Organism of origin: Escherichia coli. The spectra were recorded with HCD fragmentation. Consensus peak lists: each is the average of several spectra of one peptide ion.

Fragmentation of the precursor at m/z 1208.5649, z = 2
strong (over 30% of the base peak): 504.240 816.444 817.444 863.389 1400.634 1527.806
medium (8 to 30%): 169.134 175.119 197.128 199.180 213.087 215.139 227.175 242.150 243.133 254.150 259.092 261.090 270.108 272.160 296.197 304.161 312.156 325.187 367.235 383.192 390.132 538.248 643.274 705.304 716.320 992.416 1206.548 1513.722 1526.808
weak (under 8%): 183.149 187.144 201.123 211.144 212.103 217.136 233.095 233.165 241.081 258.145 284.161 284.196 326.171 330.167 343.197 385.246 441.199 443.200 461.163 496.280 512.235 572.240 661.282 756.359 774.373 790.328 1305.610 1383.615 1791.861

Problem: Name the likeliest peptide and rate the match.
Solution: ESIMEEALLPPVEDFPDAEER
Confidence: 0.95

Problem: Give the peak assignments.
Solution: {"175.119": "y1 +R", "304.161": "y2 +E", "504.240": "y4 +AE", "716.320": "y6 +PD", "863.389": "y7 +F", "1400.634": "y12", "1513.722": "y13 +L", "330.167": "b3 +ESI", "790.328": "b7", "1383.615": "y12-NH3", "312.156": "b3-H2O", "443.200": "b4-H2O", "572.240": "b5-H2O", "326.171": "internal PVE", "390.132": "internal MEE", "441.199": "internal PVED", "461.163": "internal MEEA", "538.248": "internal PPVED"}